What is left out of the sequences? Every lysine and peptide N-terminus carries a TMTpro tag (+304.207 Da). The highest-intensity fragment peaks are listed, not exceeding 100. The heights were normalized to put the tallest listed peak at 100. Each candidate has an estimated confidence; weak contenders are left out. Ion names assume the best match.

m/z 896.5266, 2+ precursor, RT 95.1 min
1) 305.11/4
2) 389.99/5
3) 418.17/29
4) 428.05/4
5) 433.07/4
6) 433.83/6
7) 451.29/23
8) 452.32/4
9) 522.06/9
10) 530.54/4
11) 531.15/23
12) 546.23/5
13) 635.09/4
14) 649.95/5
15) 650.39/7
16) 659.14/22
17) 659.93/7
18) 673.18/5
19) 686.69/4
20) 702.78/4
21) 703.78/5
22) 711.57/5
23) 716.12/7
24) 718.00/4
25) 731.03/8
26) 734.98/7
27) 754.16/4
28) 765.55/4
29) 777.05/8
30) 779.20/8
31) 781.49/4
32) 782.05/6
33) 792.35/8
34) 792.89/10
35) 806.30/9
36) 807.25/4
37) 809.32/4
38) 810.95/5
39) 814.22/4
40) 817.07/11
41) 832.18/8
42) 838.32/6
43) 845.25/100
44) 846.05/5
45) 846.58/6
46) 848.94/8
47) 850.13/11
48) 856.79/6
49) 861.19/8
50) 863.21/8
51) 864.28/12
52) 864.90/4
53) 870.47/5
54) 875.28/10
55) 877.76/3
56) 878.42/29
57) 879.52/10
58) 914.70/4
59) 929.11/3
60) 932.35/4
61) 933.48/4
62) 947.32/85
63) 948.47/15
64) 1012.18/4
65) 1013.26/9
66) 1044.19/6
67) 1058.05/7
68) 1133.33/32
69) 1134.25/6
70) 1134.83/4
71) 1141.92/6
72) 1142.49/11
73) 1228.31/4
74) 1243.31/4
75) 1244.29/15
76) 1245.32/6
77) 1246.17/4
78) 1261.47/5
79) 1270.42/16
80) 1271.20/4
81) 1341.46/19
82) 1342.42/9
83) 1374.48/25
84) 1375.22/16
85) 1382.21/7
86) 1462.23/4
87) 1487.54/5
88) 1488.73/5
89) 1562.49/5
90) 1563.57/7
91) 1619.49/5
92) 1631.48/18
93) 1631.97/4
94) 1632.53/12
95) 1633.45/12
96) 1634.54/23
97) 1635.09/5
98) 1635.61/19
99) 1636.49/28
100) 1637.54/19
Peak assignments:
522.06  y2
779.20  y4
850.13  y5
947.32  y6
1133.33  y8
1261.47  y9
1374.48  y10
418.17  b1
531.15  b2
659.14  b3
716.12  b4
845.25  b5
1013.26  b7
1142.49  b8
1270.42  b9
1341.46  b10
433.07  y1-H2O
832.18  y5-H2O
389.99  a1
846.05  b5 M+1
948.47  y6 M+1
1134.25  y8 M+1
1342.42  b10 M+1
What it could be:
- LLQGEPAEQAK, probability 99%
Chemical formula: C67[13C]14H136N16[15N]4O24
Monoisotopic mass: 1791.0387 Da
Error: -0.1 ppm
Bond coverage: 10 of 10
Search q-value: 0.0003

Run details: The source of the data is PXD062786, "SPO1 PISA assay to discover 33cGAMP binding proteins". The sample comes from Bacillus phage SPO1. Conditions of this sample: material: phage-infected cell lysate; extract: soluble protein after heat treatment (PISA); multiplexed conditions: buffer control, 3′3′-cGAMP 200 µM, 3′3′-cGG 200 µM; heat gradient 48–58 °C. The proteins underwent trypsin digestion. These are CID spectra acquired on Orbitrap Eclipse. The fragment scans are low resolution (about ±0.5 m/z).